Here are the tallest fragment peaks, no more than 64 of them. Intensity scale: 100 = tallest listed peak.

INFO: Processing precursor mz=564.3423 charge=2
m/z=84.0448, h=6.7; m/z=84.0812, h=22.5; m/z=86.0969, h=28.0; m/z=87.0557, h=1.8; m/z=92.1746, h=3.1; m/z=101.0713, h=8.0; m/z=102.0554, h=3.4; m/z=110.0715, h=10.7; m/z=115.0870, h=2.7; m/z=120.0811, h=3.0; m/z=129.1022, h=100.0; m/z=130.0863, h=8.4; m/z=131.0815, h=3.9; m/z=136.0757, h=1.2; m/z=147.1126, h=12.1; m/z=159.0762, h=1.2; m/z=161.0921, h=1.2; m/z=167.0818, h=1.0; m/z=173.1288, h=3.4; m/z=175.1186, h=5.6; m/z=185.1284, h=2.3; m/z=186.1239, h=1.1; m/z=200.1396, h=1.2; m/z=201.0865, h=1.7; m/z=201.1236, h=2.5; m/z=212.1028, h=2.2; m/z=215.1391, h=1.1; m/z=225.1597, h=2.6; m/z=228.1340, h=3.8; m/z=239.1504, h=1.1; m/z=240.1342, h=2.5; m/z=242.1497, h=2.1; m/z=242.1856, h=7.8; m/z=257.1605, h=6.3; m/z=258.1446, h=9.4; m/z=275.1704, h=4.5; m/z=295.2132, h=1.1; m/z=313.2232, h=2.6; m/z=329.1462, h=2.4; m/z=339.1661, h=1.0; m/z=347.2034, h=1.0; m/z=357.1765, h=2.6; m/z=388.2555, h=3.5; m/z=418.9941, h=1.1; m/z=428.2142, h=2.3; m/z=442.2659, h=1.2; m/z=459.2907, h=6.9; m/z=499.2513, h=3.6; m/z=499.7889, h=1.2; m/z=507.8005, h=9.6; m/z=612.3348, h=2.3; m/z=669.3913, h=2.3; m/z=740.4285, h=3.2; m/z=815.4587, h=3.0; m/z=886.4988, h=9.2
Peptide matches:
#1 LKAEQVAIQK, probability 99%
Modifications: none | Elemental formula: C50H90N14O15 | Calculated monoisotopic mass: 1126.6710 Da | Error: -0.9 ppm | Protein: Toluene tolerance protein Ttg2 (VSAL_I0508, B6EMB2) | Location: 44-53 | Stretches of unproven order: Q5-V6
Peak assignments:
84.04: Imm-E-H2O
84.08: Imm-K-NH3
86.10: Imm-L/I
101.07: Imm-Q
102.06: Imm-E
129.10: y1-H2O
130.09: y1-NH3
147.11: y1
225.16: b2-NH3
242.19: b2
257.16: y2-H2O
258.14: y2-NH3
275.17: y2
295.21: b3-H2O
313.22: b3
329.15: internal AEQ
339.17: internal EQV-H2O
357.18: internal EQV
388.26: y3
428.21: internal AEQV
442.27: b4
459.29: y4
507.80: y9(2+)
669.39: b6
740.43: b7
815.46: y7
886.50: y8

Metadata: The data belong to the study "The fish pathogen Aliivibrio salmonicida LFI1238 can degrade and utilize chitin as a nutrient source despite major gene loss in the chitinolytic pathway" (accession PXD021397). The sample material stems from Aliivibrio salmonicida LFI1238. Conditions of this sample: strain: LFI1238; medium: minimal medium with 1% beta-chitin as sole carbon source; time: mid-exponential phase. Enzyme used for proteolysis: trypsin. Fragmentation by HCD; spectra measured on Q Exactive.